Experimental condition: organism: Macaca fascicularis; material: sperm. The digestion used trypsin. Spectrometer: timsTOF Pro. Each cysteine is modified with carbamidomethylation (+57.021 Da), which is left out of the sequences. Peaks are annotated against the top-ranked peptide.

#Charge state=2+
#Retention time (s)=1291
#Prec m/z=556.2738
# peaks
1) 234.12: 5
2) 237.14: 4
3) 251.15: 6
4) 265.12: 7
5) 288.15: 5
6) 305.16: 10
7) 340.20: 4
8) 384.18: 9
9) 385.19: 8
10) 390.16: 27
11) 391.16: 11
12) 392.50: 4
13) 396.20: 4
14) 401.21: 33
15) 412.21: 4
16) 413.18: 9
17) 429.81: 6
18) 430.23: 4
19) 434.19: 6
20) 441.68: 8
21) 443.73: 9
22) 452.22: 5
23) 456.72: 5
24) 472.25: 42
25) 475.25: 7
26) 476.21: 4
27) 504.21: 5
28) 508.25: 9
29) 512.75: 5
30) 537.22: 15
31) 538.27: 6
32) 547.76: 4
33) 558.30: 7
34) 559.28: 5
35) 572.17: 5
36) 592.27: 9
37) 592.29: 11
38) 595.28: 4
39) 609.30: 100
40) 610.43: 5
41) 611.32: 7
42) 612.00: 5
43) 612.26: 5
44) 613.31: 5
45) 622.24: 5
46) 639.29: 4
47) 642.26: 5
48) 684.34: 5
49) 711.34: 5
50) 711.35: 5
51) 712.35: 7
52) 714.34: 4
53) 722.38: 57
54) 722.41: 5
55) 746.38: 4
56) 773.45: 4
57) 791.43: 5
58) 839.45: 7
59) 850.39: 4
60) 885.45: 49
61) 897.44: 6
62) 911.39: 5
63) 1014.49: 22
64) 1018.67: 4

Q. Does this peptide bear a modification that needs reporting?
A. Modifications to report: none.

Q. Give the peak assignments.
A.
y3: 401.21
y4: 472.25
y5: 609.30
y5^2: 305.16
y6: 722.38
y7: 885.45
y8: 1014.49
b3: 390.16
b6: 711.35
y3-NH3: 384.18
y5-NH3: 592.29
p-NH3^2: 547.76

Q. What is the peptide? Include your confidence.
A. PEYIHAPER 99%

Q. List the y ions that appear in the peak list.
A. y3, y4, y5, y6, y7 and y8.

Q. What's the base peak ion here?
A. The peak at m/z 609.30 is assigned to y5, which represents the last 5 residues (HAPER), charge 1+.

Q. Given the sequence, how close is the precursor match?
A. The error is -11.5 ppm, given a calculated m/z of 556.2802.